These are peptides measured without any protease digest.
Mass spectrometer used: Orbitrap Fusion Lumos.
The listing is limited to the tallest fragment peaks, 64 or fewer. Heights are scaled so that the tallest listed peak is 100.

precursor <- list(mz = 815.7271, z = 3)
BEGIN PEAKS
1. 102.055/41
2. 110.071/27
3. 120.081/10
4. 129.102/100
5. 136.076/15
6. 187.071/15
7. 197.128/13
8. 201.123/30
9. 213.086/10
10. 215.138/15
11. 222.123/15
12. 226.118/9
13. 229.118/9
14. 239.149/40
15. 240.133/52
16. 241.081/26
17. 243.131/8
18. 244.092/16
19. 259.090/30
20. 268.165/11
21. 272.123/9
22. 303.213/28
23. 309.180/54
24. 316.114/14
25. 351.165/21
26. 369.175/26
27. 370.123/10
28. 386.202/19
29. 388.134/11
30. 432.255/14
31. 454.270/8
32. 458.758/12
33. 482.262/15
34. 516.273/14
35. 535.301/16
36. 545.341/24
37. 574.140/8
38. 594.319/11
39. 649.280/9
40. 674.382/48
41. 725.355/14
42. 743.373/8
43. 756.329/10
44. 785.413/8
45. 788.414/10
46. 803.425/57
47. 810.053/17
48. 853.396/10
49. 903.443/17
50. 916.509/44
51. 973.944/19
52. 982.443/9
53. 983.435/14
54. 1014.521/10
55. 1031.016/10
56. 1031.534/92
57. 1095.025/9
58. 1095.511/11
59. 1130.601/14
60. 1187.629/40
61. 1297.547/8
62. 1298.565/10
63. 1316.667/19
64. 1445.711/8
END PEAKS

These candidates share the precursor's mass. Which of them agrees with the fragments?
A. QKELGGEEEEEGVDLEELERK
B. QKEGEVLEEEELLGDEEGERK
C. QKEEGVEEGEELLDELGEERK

A, i.e. QKELGGEEEEEGVDLEELERK.

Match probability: 99%
What each peak is:
102.055  imm E
120.081  b2-H2O++
129.102  y1-H2O+
187.071  GE internal
201.123  DL-CO internal
215.138  EL-CO internal
229.118  DL internal
239.149  b2-H2O+
240.133  b2-NH3+
243.131  EL internal
244.092  GGE internal
272.123  GVD internal
303.213  y2+
316.114  GEE internal
369.175  b3-NH3+
370.123  EEE-H2O internal
386.202  b3+
388.134  EEE internal
432.255  y3+
458.758  y7++
482.262  b4-NH3+
516.273  y8++
545.341  y4+
594.319  y10++
649.280  b12-H2O++
674.382  y5+
756.329  b14-H2O++
785.413  y6-H2O+
803.425  y6+
810.053  precursor-NH3+++
853.396  b8-H2O+
916.509  y7+
973.944  y17++
982.443  b9-H2O+
983.435  b9-NH3+
1031.534  y8+
1130.601  y9+
1187.629  y10+
1297.547  b12-H2O+
1316.667  y11+
1445.711  y12+